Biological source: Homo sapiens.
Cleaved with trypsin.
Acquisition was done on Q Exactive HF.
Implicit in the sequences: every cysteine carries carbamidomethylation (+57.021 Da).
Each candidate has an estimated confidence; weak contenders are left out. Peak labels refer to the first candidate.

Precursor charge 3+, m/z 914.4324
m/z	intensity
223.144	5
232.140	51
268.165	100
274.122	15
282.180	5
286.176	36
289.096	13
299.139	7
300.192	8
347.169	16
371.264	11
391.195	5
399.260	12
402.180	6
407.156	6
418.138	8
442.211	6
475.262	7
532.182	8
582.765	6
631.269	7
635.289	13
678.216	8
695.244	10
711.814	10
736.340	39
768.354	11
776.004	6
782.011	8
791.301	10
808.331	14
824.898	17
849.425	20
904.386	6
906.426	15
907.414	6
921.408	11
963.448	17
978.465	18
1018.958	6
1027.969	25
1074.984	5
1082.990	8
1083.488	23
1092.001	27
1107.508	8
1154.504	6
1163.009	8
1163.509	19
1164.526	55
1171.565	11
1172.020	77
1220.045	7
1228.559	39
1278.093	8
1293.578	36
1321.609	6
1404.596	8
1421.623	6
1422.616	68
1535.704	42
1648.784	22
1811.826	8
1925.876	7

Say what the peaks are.
y_2 +GR	232.140
y_3 +D	347.169
y_4 +K	475.262
y_5 +C	635.289
y_6 +T	736.340
y_7 +I	849.425
y_8 +E	978.465
y_9 +E	1107.508
y_10 +G	1164.526
y_10++	582.765
y_11 +E	1293.578
y_12 +Q[Deamidated]	1422.616
y_12++	711.814
y_13 +I	1535.704
y_13++	768.354
y_14 +L	1648.784
y_14++	824.898
y_15 +Y	1811.826
y_15++	906.426
y_16 +N	1925.876
y_16++	963.448
y_17++ +E	1027.969
y_18++ +Q	1092.001
y_19++ +C	1172.020
y_20++ +L	1228.559
y_21++ +V	1278.093
y_22++ +S	1321.609
b_3 +VSV	286.176
b_4 +L	399.260
y_12-H2O	1404.596
y_17-H2O++	1018.958
y_18-H2O++	1082.990
y_18-NH3++	1083.488
y_19-H2O++	1163.009
y_19-NH3++	1163.509
y_20-NH3++	1220.045
b_3-H2O	268.165
a_4	371.264
internal-LC	274.122
internal-SVL-H2O	282.180
internal-CQ	289.096
internal-SVL	300.192
internal-NYL	391.195
internal-LCQ	402.180
internal-ENY	407.156
internal-CQE	418.138
internal-CQEN	532.182

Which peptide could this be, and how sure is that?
{"VSVLCQENYLIQ[Deamidated]EGEEITCKDGR": 0.99}

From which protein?
Complement factor H (CFH, P08603), residues 835 to 857.

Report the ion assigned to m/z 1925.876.
Identity of m/z 1925.876: y_16 - the last 16 residues (NYLIQEGEEITCKDGR), charge 1+.

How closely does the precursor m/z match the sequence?
Calculated m/z: 914.4301; error: +2.5 ppm.